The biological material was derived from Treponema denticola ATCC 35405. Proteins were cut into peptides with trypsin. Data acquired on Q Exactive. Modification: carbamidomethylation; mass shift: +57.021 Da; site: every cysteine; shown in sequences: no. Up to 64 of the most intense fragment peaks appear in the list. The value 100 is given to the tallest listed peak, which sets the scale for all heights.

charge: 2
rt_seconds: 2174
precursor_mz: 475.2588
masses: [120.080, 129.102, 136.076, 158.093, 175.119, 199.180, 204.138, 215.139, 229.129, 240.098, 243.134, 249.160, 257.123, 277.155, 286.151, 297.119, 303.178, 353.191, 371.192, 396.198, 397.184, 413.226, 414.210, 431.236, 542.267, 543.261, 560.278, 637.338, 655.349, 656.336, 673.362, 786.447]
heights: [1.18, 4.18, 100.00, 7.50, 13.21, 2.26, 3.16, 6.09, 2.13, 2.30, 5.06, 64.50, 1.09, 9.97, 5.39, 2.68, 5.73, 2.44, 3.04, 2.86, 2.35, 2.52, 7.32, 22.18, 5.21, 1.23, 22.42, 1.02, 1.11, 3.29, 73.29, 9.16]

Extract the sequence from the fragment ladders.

For precursor m/z 475.2588 and charge 2+: neutral mass 948.503 Da.

y series | from C-terminus | start H2O + H+ (19.018):
y1 175.119: +156.101 = R
y 303.178: +128.059 = a gap (could be Q, or A + G, in either order)
y 431.236: +128.058 = Q
y 560.278: +129.042 = E
y 673.362: +113.084 = L/I
y 786.447: +113.085 = L/I
From the last y ion to the whole peptide (MH+): 163.06 = Y

From these steps alone: YLLEQ{128.059}R. L is written for L/I.

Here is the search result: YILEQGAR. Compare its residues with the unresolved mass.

- GA: calculated 128.059, observed 128.059
Calculated mass 948.503 Da; observed 948.503 Da.

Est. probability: 0.99
Peak labels: 175.119 [y1], 303.178 [y3], 431.236 [y4], 560.278 [y5], 673.362 [y6], 786.447 [y7], 277.155 [b2], 158.093 [y1-NH3], 229.129 [y2-NH3], 286.151 [y3-NH3], 413.226 [y4-H2O], 414.210 [y4-NH3], 542.267 [y5-H2O], 655.349 [y6-H2O], 656.336 [y6-NH3], 249.160 [a2], 215.139 [int. LE-CO], 243.134 [int. LE], 257.123 [int. QGA], 371.192 [int. LEQ], 136.076 [Imm-Y]